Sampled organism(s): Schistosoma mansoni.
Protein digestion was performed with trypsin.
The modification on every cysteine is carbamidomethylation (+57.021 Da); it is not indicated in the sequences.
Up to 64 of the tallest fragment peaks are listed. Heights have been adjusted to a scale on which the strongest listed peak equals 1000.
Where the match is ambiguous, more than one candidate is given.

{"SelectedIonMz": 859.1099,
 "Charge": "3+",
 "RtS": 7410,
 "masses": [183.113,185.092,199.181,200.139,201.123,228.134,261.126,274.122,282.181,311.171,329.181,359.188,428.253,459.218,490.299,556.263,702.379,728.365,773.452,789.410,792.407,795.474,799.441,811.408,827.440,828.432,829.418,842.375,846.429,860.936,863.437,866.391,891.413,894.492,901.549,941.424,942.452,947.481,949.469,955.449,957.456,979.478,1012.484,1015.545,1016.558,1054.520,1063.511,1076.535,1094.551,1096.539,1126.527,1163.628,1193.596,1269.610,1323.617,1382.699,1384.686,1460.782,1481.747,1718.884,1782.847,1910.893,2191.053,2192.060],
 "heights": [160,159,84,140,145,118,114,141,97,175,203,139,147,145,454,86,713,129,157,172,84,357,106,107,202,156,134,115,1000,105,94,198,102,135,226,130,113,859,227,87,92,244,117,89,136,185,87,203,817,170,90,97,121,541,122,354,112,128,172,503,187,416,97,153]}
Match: VTQVVYHPSEELVFTGSPDTTLR
Conf.: almost certain, 99%
Formula: C115H179N29O38; Calculated monoisotopic mass: 2574.2966 Da; Share of listed intensity explained: 52%; Bond coverage: 12 of 22; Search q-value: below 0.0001; Protein: Pre-mRNA-processing factor 19 (A0A5K4F9L9); Residues the ladder does not order: V1-T2, V5-H7, P8-E11, P18-D19, T20-R23
Matched peaks:
m/z 183.113: b2-H2O
m/z 185.092: int. PS
m/z 200.139: int. QV-CO
m/z 201.123: b2
m/z 228.134: int. QV
m/z 311.171: b3-H2O
m/z 329.181: b3
m/z 428.253: b4
m/z 490.299: y4
m/z 556.263: int. PSEEL
m/z 702.379: y6
m/z 789.410: y7
m/z 799.441: a7
m/z 827.440: b7
m/z 846.429: y8
m/z 947.481: y9
m/z 1076.535: y10-H2O
m/z 1094.551: y10
m/z 1269.610: b11
m/z 1382.699: b12
m/z 1481.747: b13